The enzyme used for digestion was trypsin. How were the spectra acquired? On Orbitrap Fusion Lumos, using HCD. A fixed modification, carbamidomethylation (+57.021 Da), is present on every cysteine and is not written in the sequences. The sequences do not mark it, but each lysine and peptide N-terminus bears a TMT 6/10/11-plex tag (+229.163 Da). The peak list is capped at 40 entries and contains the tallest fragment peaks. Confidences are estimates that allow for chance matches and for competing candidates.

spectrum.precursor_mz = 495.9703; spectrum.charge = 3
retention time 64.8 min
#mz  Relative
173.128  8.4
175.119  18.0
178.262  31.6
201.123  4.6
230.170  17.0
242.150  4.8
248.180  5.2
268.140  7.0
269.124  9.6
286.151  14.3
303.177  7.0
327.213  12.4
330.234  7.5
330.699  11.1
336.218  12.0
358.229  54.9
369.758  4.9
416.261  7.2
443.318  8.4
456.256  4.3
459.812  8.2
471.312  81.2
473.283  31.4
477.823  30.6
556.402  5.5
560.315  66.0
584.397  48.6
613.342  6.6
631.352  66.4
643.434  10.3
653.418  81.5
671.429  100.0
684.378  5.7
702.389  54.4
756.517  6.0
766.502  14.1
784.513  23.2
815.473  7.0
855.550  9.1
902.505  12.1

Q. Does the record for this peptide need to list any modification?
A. None to report.

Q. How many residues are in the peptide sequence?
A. A total of 12 residues.

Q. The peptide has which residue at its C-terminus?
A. R, arginine.

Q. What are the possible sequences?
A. QLLSLAASGLQR
Confidence: 0.99

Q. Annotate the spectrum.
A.
| m/z | ion |
|---|---|
| 175.119 | y1 |
| 303.177 | y2 |
| 416.261 | y3 |
| 473.283 | y4 |
| 560.315 | y5 |
| 631.352 | y6 |
| 702.389 | y7 |
| 815.473 | y8 |
| 902.505 | y9 |
| 358.229 | b1 |
| 471.312 | b2 |
| 584.397 | b3 |
| 671.429 | b4 |
| 784.513 | b5 |
| 855.550 | b6 |
| 286.151 | y2-NH3 |
| 456.256 | y4-NH3 |
| 613.342 | y6-H2O |
| 684.378 | y7-H2O |
| 653.418 | b4-H2O |
| 766.502 | b5-H2O |
| 330.234 | a1 |
| 443.318 | a2 |
| 556.402 | a3 |
| 643.434 | a4 |
| 756.517 | a5 |
| 173.128 | int LS-CO |
| 201.123 | int LS |
| 242.150 | int LQ |
| 230.170 | cleaved tag |